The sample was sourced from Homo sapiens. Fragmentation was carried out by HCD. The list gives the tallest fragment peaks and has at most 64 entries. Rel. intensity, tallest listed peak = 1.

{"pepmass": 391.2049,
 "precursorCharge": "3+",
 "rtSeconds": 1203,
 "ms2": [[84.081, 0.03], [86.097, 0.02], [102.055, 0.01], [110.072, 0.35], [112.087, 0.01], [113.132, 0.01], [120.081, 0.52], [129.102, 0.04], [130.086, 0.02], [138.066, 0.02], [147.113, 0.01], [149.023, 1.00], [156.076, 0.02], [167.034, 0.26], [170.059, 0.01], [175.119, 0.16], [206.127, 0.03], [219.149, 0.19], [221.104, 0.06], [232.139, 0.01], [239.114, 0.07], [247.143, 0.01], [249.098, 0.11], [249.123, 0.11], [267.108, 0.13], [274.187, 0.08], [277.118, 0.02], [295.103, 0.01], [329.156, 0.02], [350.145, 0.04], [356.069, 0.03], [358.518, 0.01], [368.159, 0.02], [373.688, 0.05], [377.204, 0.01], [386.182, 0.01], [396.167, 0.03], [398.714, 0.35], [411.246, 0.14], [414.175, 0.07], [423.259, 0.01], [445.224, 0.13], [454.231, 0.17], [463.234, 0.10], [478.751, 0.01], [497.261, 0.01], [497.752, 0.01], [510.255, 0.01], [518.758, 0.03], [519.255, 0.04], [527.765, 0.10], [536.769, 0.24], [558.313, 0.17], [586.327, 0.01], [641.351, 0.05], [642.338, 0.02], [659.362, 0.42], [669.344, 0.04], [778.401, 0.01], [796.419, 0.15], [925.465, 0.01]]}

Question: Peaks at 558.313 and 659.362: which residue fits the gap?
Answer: The separation is 101.049, consistent with threonine (T) at residue mass 101.048.

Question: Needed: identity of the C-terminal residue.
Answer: Arginine [R].

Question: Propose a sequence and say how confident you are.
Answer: VFEHTFHVR
Reliability: 99%

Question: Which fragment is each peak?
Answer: 102.06 -> imm(E), 110.07 -> imm(H), 112.09 -> imm(R-NH3), 120.08 -> imm(F), 175.12 -> y1, 206.13 -> y3++, 219.15 -> a2, 221.10 -> int(HT-H2O), 239.11 -> int(HT), 247.14 -> b2, 249.10 -> int(EH-H2O), 249.12 -> int(TF), 267.11 -> int(EH), 274.19 -> y2, 277.12 -> int(FE), 350.15 -> int(EHT-H2O), 368.16 -> int(EHT), 386.18 -> int(HTF), 396.17 -> int(FEH-H2O), 398.71 -> y6++, 411.25 -> y3, 414.18 -> int(FEH), 454.23 -> y7-H2O++, 463.23 -> y7++, 527.77 -> y8-H2O++, 536.77 -> y8++, 558.31 -> y4, 641.35 -> y5-H2O, 642.34 -> y5-NH3, 659.36 -> y5, 796.42 -> y6, 925.47 -> y7

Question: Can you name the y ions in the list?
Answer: y1, y2, y3, y4, y5, y6, y7 and y8.

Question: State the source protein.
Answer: Glycine--tRNA ligase (GARS1, P41250), residues 588 to 596.